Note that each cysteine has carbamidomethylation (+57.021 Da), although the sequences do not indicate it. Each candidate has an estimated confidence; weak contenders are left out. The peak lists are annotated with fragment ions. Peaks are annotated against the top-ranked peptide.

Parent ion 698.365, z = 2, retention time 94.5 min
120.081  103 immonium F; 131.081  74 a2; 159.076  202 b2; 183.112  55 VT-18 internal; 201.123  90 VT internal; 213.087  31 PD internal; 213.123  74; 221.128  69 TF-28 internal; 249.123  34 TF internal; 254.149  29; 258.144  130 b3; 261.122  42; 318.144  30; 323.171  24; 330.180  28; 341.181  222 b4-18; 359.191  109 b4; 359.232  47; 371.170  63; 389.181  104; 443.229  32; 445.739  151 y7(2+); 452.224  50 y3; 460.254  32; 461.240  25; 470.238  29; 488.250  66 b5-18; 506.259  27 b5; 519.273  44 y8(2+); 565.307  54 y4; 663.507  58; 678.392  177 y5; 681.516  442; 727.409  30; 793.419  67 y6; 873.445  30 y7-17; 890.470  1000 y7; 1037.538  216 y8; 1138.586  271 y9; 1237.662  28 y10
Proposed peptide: SAVTFPDIIRNY
Posterior probability: 99%
Elemental formula: C64H98N16O19
Calculated mass: 1394.7194 Da
Explained intensity: 75%
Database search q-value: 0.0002
Protein: Signal transducer and activator of transcription 1-alpha/beta (STAT1, P42224)
Residues: 640-651
Organism: Homo sapiens
Order not fixed by the main ion series: S1-A2, R10-Y12

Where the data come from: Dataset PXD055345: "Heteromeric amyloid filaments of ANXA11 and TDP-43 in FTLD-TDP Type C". Taxon: Homo sapiens. Recorded for this sample: material: prefrontal cortex, sarkosyl-insoluble filament extract; clinical group: FTLD-TDP type C; extract: sarkosyl-insoluble, chymotrypsin digest; fraction: 1. Enzyme: chymotrypsin. Instrument = Q Exactive Plus; fragmentation = HCD.